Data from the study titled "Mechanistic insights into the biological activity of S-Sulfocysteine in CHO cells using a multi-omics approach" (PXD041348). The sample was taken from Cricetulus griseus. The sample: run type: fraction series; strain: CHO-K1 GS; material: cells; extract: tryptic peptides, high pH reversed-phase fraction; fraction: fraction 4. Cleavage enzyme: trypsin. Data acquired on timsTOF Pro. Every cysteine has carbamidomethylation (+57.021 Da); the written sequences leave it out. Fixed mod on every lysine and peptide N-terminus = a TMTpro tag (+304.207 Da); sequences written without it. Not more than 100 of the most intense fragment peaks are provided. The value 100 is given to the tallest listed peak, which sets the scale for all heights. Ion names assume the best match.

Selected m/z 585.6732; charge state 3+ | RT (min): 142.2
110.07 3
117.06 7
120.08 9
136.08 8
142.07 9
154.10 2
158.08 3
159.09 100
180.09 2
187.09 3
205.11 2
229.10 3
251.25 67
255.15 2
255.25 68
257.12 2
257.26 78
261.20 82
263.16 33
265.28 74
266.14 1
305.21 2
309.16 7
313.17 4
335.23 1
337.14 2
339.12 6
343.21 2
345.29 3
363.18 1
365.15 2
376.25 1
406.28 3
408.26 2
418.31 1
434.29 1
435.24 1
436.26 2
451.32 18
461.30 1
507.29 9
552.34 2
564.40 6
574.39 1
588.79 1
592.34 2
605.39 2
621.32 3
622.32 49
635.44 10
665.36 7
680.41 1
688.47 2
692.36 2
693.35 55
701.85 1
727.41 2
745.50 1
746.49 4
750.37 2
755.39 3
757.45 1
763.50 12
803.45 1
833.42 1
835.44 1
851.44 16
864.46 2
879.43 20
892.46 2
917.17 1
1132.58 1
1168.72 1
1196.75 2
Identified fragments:
  451.32 y1 +K
  564.40 y2 +I
  635.44 y3 +A
  763.50 y4 +Q
  436.26 b1 +M
  507.29 b2 +A
  622.32 b3 +D
  693.35 b4 +A
  879.43 b5 +W
  434.29 y1-NH3
  408.26 a1
  665.36 a4
  851.44 a5
  159.09 imm. W
  305.21 cleaved tag
Possible identities:
- MADAWIQAIK - 99%
Modified residues: only the fixed ones
Formula: C68[13C]14H133N15[15N]4O20S
Error: -3.9 ppm
Explained intensity: 36%
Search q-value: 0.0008
Protein: Alpha-1,6-mannosylglycoprotein 6-beta-N-acetylglucosaminyltransferase A (MGAT5, P97259)
Position in protein: 244-253
Protein's organism: Cricetulus griseus